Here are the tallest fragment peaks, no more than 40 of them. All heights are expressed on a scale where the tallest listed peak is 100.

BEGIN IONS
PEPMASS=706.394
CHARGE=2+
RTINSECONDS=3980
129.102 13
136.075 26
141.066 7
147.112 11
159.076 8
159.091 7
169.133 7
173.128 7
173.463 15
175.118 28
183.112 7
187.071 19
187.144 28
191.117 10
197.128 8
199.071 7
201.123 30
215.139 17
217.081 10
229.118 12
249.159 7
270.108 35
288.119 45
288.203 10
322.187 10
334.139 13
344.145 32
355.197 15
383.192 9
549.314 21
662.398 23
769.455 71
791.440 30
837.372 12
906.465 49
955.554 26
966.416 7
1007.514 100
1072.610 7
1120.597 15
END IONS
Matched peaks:
  175.118 y(1)+ +R
  288.203 y(2)+ +I
  769.455 y(7)+
  955.554 y(9)+ +SV
  229.118 b(2)+ +LD
  344.145 b(3)+ +D
  201.123 a(2)+
Best match: LDDISVPGVDLIR
Match confidence: near certain
Other contenders: nothing close
Modifications: none | Elemental formula: C62H106N16O21 | Calculated mass: 1410.7718 Da | Intensity explained: 26% | Bond coverage: 6 of 12 | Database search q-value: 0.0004

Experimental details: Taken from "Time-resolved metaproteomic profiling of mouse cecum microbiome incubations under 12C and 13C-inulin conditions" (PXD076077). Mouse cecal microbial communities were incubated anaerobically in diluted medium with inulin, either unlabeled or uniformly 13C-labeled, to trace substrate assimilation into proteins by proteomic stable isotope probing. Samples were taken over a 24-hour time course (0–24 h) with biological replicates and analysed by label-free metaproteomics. The proteins underwent trypsin digestion. Acquisition: HCD on Orbitrap Fusion.